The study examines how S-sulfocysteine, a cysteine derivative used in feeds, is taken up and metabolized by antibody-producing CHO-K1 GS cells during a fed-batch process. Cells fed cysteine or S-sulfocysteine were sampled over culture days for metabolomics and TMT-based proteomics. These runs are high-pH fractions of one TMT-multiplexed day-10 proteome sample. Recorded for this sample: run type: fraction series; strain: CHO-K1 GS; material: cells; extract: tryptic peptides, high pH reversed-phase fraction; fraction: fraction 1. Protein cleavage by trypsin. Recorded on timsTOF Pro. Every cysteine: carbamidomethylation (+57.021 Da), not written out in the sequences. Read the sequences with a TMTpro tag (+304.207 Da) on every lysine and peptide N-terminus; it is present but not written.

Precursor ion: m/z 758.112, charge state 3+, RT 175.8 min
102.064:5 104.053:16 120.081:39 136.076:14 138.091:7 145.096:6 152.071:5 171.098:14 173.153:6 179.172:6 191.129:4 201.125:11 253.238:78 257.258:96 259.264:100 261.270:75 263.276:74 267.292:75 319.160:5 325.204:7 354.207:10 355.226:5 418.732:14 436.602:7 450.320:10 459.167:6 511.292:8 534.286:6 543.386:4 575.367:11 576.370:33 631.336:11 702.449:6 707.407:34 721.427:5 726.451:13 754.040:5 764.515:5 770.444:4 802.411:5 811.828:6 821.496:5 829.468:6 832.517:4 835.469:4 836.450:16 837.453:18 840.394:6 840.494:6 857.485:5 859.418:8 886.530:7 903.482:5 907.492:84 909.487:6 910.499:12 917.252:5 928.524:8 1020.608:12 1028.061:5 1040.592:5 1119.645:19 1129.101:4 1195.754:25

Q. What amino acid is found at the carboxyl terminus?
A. Lysine (K)

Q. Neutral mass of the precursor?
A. The neutral mass is 2271.314 Da, from (m/z − 1.00728) × 3.

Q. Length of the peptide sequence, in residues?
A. The peptide has 15 residues.

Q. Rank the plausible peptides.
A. {"SALMEALVLISNQFK": "99%"}

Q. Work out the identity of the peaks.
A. 104.053 (M immonium) | 120.081 (F immonium) | 576.370 (b3) | 707.407 (b4) | 726.451 (y3) | 836.450 (b5) | 840.494 (y4) | 907.492 (b6) | 910.499 (y5-NH3) | 1119.645 (b8)